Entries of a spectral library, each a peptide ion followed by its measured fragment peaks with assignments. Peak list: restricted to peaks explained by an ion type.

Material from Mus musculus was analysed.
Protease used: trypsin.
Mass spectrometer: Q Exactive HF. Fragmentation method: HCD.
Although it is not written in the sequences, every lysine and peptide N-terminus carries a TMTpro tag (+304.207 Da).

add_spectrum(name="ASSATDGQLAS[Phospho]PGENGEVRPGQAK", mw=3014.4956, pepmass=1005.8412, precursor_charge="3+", mz_array=[305.215,348.257,376.252,442.241,451.321,463.284,522.358,530.334,532.306,550.316,593.359,621.354,623.366,722.402,804.492,813.430,821.946,837.429,894.450,1022.509,1059.661,1135.593,1245.725,1275.652], intensity_array=[32,28,69,11,32,31,15,44,16,37,11,43,90,26,61,12,21,100,19,57,23,27,57,23], ion=["intact tag","a1","b1","internal GEVR","y1","b2","y2","y7²⁺","b3-H2O","b3","a4","b4","y9²⁺","b5","y5","y13-NH3²⁺","y13²⁺","b6","b7","b8","y7","b9","y9","b11-H3PO4"])
Confidence: 99%

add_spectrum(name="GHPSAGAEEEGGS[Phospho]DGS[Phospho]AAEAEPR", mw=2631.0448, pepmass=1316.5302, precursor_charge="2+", mz_array=[175.119,255.145,272.172,305.215,362.236,471.300,472.252,499.295,672.332,683.380,743.369,754.416,869.413,1011.519], intensity_array=[16,15,100,8,36,48,25,80,7,9,11,9,47,8], ion=["y1","y2-NH3","y2","intact tag","b1","a2","y4","b2","y6","b4","y7","b5","y9-H3PO4","b8"])
Confidence: 99%

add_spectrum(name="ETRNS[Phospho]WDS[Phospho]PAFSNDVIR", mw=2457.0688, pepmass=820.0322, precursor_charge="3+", mz_array=[120.081,158.093,159.092,175.119,271.177,288.203,317.110,346.207,387.272,403.228,434.258,437.739,502.299,530.779,588.293,703.375,788.424,850.443,921.482,1000.524,1018.534,1087.555,1202.583,1388.661], intensity_array=[8,8,8,58,10,11,8,16,78,11,33,44,8,14,34,20,7,20,11,8,100,34,15,8], ion=["immonium F","y1-NH3","immonium W","y1","y2-NH3","y2","internal SND","b3²⁺","y3","b4²⁺","b1","b5-H3PO4²⁺","y4","b6-H3PO4²⁺","b7-H3PO4²⁺","y6","b4-NH3","y7","y8","y9-H2O","y9","y10-H3PO4","y11-H3PO4","y12-H3PO4"])
Confidence: 99%

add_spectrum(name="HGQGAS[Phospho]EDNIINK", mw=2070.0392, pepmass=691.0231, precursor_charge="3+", mz_array=[305.215,314.181,342.691,378.210,412.721,414.279,442.274,451.321,477.242,499.295,534.756,548.337,565.364,591.778,599.359,627.354,678.448,684.376,755.413], intensity_array=[35,16,47,29,38,25,59,69,17,23,62,18,100,83,10,43,69,26,23], ion=["intact tag","b3²⁺","b4²⁺","b5²⁺","b6-H3PO4²⁺","a1","b1","y1","b7-H3PO4²⁺","b2","b8-H3PO4²⁺","y2-NH3","y2","b9-H3PO4²⁺","a3","b3","y3","b4","b5"])
Confidence: 99%